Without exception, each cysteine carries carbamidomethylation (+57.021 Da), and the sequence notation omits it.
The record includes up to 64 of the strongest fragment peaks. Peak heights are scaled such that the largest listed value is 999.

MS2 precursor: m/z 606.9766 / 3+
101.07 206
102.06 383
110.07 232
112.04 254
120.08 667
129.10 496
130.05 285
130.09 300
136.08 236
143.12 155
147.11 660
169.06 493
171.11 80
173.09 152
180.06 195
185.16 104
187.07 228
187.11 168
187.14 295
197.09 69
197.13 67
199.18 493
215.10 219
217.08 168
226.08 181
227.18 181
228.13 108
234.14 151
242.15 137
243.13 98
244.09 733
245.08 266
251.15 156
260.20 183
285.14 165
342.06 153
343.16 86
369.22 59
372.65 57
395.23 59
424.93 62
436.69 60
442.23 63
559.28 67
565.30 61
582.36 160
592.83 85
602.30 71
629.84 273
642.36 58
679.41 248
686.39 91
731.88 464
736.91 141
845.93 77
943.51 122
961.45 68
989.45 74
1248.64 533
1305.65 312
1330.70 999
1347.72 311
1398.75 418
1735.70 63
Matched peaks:
101.07 Q immonium
102.06 a1
129.10 y1-H2O
130.05 b1
130.09 y1-NH3
143.12 internal GL-CO
147.11 y1
169.06 b2-H2O
171.11 internal GL
187.07 b2
187.11 internal DV-CO
215.10 internal DV
217.08 internal ED-CO
226.08 b3-H2O
228.13 internal GGL
242.15 internal LQ
244.09 b3
245.08 internal ED
260.20 y2
343.16 internal GGLD
559.28 y9-H2O²⁺
731.88 y12²⁺
943.51 y8-CH4SO
1248.64 y10
1330.70 y11-NH3
1347.72 y11
1398.75 y12-CH4SO
Suggested sequence: (ac)-SGGLDVLQM(ox)KEEDVLK (secure, 99%)
Molecular formula: C77H131N19O29S; Theoretical neutral mass: 1817.9081 Da; Explained intensity: 59%; Measured neutral mass: 1817.908 Da; Order taken from the database: L7-V14

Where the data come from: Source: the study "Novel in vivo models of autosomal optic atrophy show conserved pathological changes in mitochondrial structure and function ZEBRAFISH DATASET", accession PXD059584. Source organism: Danio rerio. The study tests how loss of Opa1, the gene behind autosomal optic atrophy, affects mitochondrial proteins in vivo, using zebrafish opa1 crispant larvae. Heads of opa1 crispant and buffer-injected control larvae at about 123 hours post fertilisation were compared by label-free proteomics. Sample details: material: larval heads. Protein cleavage by trypsin. MS used: Q Exactive. These are deconvoluted peaks, so an ion of higher charge, the precursor included, can appear at its 1+ m/z.